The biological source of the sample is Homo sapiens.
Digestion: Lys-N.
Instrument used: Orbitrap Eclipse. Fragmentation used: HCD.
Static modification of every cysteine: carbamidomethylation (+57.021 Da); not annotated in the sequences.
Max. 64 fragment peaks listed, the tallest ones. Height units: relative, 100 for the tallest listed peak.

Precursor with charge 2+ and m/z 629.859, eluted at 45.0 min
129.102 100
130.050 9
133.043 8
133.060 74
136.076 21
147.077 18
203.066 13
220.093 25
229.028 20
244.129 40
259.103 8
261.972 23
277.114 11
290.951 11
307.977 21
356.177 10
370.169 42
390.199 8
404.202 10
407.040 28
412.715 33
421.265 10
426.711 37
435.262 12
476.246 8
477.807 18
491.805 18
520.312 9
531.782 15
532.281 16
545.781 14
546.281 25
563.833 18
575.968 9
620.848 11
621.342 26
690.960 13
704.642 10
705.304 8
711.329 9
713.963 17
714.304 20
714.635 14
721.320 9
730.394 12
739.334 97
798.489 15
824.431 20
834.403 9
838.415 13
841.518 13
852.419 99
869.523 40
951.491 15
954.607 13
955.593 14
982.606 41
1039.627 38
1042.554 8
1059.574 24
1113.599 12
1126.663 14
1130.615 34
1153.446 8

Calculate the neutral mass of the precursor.
That works out to 1257.703 Da: (m/z − 1.00728) × 2.

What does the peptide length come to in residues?
Peptide length = 12 residues.

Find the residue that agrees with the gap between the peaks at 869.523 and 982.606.
The observed gap, 113.083, agrees with the residue mass of leucine or isoleucine (L/I), 113.084.

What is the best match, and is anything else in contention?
{"KASLRELALGSN": "secure, 99%"}

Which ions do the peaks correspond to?
| m/z | ion |
|---|---|
| 133.06 | y1 |
| 203.07 | y2-NH3 |
| 220.09 | y2 |
| 259.10 | y3-H2O |
| 277.11 | y3 |
| 390.20 | y4 |
| 435.26 | b8^2 |
| 491.81 | b9^2 |
| 520.31 | b10^2 |
| 563.83 | b11^2 |
| 620.85 | prec-H2O^2 |
| 621.34 | prec-NH3^2 |
| 798.49 | b7 |
| 869.52 | b8 |
| 954.61 | a9 |
| 982.61 | b9 |
| 1039.63 | b10 |
| 1042.55 | y10-NH3 |
| 1059.57 | y10 |
| 1113.60 | y11-NH3 |
| 1126.66 | b11 |
| 1130.62 | y11 |

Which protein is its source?
Ribonuclease inhibitor (RNH1, P13489), residues 226 to 237.

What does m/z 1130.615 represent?
Peak m/z 1130.615 -> y11: the last 11 residues (ASLRELALGSN), charge 1+.